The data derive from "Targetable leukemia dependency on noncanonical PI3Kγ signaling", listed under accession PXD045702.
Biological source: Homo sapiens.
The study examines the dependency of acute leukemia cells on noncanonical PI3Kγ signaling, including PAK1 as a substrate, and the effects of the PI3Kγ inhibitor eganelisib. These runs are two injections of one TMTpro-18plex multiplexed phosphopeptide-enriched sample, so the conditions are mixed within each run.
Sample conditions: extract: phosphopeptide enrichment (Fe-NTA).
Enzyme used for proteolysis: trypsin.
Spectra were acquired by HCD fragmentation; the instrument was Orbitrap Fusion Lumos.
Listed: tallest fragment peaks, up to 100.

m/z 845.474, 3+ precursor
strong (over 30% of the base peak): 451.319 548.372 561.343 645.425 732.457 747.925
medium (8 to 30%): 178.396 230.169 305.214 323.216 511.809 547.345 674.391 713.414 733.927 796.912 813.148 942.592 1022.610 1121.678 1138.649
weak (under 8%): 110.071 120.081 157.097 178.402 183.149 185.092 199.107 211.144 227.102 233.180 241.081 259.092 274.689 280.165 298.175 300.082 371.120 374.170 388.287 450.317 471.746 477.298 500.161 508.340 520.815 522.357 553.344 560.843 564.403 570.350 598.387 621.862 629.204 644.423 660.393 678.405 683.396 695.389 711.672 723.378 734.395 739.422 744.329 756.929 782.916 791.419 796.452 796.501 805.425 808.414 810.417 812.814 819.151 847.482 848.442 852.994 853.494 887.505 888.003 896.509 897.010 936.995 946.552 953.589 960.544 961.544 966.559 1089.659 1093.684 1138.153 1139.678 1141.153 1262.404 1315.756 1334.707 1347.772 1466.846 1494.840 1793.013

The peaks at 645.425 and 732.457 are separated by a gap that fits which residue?
The distance between the peaks is 87.032, which fits the residue mass of serine (S), 87.032.

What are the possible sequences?
[+304.2071]-SK[+304.2071]ES[+79.9663]VPEFPLSPPK[+304.2071] [very high]

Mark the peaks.
120.081  immonium F
157.097  SP-CO internal
183.149  PL-CO internal
185.092  SP internal
199.107  PE-CO internal
211.144  PL internal
227.102  PE internal
274.689  y2^2+
280.165  PLS-H2O internal
298.175  PLS internal
305.214  intact tag
323.216  y3^2+
374.170  PEF internal
451.319  y1
477.298  b3^2+
511.809  b4-H3PO4^2+
548.372  y2
561.343  b5-H3PO4^2+
645.425  y3
674.391  b7-H3PO4^2+
723.378  b7^2+
732.457  y4
747.925  b8-H3PO4^2+
791.419  y11^2+
796.452  b9-H3PO4^2+
796.912  b8^2+
812.814  prec-H3PO4^3+
813.148  prec-H3PO4^3+ iso1
852.994  b10-H3PO4^2+
853.494  b10-H3PO4^2+ iso1
896.509  b11-H3PO4^2+
897.010  b11-H3PO4^2+ iso1
942.592  y6
953.589  b3
1022.610  b4-H3PO4
1089.659  y7
1121.678  b5-H3PO4
1315.756  y9
1347.772  b7-H3PO4
1494.840  b8-H3PO4

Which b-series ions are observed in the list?
b3, b7 and b8.

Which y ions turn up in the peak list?
y1, y2, y3, y4, y6, y7, y9 and y11.

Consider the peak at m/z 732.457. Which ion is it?
m/z 732.457 represents y4, namely the last 4 residues (SPPK), charge 1+.